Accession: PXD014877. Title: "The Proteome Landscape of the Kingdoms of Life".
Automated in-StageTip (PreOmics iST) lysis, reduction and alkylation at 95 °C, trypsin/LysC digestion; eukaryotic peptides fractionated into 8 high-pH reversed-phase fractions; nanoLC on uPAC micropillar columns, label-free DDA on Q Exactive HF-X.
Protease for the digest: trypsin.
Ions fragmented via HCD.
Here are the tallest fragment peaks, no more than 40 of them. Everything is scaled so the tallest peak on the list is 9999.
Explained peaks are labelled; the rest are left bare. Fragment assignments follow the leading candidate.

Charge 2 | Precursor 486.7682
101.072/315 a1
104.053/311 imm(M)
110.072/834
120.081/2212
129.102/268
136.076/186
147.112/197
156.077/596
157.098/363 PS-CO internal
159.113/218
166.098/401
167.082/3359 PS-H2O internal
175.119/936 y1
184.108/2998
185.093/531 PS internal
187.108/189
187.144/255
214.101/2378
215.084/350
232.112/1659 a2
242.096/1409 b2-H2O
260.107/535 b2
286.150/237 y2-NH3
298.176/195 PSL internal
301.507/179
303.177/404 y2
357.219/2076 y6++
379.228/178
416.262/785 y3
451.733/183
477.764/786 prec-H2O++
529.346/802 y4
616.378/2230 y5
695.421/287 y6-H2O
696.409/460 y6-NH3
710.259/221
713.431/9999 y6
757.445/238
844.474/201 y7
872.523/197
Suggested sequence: QMPSLLQR (prob. 99%)
Molecular formula: C41H73N13O12S; Calculated mass: 971.5222 Da; Explained intensity: 69%; Cleavages seen: 7 of 7; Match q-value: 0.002; Species: Gallus gallus; Observed mass: 971.522 Da; Order taken from the database: none